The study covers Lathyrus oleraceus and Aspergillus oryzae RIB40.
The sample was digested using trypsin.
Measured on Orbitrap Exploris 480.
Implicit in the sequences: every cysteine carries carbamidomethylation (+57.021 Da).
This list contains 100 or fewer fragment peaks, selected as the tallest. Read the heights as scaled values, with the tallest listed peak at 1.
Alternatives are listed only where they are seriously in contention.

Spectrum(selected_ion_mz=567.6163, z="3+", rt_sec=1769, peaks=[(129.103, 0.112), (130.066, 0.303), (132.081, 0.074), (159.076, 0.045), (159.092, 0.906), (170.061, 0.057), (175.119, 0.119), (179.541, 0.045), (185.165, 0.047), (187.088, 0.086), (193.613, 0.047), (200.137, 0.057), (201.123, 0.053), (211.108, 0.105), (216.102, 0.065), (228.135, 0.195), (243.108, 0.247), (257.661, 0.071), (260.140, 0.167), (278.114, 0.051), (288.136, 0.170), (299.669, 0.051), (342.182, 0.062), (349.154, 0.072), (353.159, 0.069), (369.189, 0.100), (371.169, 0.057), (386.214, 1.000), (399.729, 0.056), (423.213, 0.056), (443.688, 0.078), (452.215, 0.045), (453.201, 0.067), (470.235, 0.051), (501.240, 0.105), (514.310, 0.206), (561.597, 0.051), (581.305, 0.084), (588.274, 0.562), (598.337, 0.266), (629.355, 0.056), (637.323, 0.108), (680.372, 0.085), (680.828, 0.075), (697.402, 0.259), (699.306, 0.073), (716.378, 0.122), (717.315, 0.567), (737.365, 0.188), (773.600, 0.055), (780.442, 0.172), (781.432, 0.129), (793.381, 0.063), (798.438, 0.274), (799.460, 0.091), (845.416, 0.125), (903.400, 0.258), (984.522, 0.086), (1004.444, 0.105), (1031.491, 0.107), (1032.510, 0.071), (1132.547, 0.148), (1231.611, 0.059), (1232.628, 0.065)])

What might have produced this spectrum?
VQNGAVTWESDPNRK
Est. probability: 0.99
Alternatives: none

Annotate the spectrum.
{"159.092": "imm(W)", "243.108": "internal NGA", "514.310": "y4", "228.135": "b2", "737.365": "y13++", "1132.547": "y9", "845.416": "y7", "716.378": "y6", "129.103": "y1-H2O", "1031.491": "y8", "211.108": "b2-NH3", "257.661": "y4++", "453.201": "b5-NH3", "342.182": "b3", "1231.611": "y10", "200.137": "a2", "371.169": "internal QNGA", "423.213": "y7++", "470.235": "b5"}

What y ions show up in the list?
y4, y6, y7, y8, y9, y10 and y13.

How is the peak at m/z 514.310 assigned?
The peak at m/z 514.310 is y4: the last 4 residues (PNRK), charge 1+.